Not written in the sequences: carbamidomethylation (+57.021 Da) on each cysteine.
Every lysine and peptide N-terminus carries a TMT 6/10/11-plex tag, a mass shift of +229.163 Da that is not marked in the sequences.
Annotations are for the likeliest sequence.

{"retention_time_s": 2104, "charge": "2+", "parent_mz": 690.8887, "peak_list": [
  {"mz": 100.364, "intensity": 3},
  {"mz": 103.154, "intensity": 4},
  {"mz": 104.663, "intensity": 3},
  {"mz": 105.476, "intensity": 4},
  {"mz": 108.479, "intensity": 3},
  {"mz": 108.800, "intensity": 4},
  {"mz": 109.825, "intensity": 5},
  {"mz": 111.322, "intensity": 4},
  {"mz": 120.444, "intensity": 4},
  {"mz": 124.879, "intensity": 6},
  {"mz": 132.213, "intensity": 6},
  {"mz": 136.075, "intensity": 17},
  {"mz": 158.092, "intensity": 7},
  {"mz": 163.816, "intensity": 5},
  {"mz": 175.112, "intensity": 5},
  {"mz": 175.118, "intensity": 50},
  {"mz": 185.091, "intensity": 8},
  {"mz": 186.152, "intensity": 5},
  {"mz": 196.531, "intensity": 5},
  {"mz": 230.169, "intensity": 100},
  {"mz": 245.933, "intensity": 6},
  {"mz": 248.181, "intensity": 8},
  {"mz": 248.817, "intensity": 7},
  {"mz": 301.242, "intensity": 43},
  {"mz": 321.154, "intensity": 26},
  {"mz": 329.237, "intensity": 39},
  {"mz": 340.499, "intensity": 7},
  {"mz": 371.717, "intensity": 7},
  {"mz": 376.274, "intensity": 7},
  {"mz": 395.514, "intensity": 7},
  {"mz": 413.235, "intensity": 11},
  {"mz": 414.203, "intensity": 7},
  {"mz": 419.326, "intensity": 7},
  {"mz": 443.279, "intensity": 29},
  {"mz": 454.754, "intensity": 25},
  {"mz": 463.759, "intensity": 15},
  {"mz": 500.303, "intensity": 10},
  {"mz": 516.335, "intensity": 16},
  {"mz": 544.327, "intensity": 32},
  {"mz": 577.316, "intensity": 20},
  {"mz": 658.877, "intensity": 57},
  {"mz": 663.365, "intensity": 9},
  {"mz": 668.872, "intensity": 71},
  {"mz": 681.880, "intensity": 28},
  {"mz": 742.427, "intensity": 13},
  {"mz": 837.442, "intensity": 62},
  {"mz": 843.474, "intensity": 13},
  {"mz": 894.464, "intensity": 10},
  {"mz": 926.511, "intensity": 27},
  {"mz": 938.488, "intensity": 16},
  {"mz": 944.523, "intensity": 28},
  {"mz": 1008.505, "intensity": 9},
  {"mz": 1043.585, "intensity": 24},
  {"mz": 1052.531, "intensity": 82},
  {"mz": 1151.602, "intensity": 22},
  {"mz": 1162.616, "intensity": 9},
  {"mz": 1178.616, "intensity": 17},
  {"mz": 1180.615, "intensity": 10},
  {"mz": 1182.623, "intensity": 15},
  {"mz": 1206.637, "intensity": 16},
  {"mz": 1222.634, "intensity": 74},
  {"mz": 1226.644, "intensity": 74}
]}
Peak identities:
whole tag	230.169
y9	1052.531
y7	837.442
y1	175.118
a1	301.242
b1	329.237
b3	544.327
b2	443.279
precursor-H2O²⁺	681.880
b7	944.523
b7-H2O	926.511
y2-NH3	321.154
b8	1043.585
imm Y	136.075
y8	938.488
a3	516.335
b5	742.427
b6	843.474
y1-NH3	158.092
Hits:
  VNTPTTTVYR, 99%
PTMs: only the fixed ones
Elemental formula: C58[13C]4H102N15[15N]O19
Calculated mass: 1379.7612 Da
Error: +1.2 ppm
Cleavages seen: 8 of 9
Measured neutral mass: 1379.763 Da
Residues whose order the peaks leave open: P4-T5

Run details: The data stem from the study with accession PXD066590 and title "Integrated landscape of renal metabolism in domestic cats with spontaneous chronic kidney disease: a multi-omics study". Organism(s): Felis catus. Conditions of this sample: material: kidney cortex. Digestion of the proteins employed trypsin. The instrument in this experiment was Orbitrap Fusion Lumos.